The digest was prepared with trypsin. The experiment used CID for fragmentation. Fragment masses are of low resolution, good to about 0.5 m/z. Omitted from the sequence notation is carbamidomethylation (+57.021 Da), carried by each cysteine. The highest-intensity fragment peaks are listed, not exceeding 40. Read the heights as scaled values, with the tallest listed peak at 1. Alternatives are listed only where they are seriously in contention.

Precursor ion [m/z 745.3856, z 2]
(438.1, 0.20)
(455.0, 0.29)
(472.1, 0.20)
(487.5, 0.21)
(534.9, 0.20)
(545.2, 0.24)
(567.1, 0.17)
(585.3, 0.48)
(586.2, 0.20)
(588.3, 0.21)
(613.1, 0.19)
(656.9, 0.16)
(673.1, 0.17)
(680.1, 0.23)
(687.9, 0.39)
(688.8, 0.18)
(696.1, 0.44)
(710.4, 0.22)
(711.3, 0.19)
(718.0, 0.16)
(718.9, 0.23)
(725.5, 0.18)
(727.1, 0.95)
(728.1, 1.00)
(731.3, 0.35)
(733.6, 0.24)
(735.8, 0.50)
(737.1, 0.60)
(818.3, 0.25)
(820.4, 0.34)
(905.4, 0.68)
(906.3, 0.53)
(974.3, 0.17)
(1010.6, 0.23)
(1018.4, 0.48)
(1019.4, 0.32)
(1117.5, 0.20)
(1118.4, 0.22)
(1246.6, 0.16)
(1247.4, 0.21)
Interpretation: DKEVISSWGVQNK
P(correct): 0.99
Other possibilities: none found
PTMs: none
Chemical formula: C65H104N18O22
Calculated mass: 1488.7573 Da
Precursor error: -0.4 ppm
Observed mass: 1488.757 Da
Fragment annotation: 455.0: b4-NH3 | 472.1: b4 | 545.2: y5 | 567.1: b5-H2O | 585.3: b5 | 586.2: b5 iso1 | 687.9: y12++ | 731.3: y6 | 818.3: y7 | 905.4: y8 | 1018.4: y9 | 1019.4: y9 iso1 | 1117.5: y10 | 1246.6: y11